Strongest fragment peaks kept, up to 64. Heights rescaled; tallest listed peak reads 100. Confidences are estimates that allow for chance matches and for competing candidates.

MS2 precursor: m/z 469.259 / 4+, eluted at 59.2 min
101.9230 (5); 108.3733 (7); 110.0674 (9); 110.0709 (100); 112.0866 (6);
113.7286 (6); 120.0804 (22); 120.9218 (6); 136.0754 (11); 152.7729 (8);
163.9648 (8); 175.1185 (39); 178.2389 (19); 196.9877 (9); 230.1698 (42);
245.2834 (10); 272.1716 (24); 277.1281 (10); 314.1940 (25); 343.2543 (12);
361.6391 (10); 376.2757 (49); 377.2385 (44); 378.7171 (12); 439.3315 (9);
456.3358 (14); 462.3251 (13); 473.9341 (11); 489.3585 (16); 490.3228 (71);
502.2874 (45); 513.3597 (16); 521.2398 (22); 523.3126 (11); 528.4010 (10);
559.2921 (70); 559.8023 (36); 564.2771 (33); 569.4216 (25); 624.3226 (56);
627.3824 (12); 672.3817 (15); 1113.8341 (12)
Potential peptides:
#1 (tmt)-FIHEDGIIRPYER - 99%
Mods: a TMT 6/10/11-plex tag on the N-terminus; Molecular formula: C83[13C]4H133N22[15N]O23; Monoisotopic mass: 1873.0049 Da; Backbone bonds with an ion: 7 of 12; Species: Felis catus; Observed mass: 1873.007 Da; Order not fixed by the main ion series: G6-R9, P10-E12
Fragment assignments:
immonium H	110.07
immonium R-NH3	112.09
immonium F	120.08
immonium Y	136.08
y1+	175.12
tag ion	230.17
b3++	314.19
b1+	377.24
b4++	378.72
a2+	462.33
b2+	490.32
y8++	502.29
y9++	559.80
y4+	564.28
y10++	624.32
b3+	627.38

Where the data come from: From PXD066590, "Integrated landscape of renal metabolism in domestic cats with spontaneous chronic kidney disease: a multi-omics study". The specimen is from Felis catus. Recorded for this sample: material: kidney medulla. The proteins had been digested by trypsin. Source instrument: Orbitrap Fusion Lumos.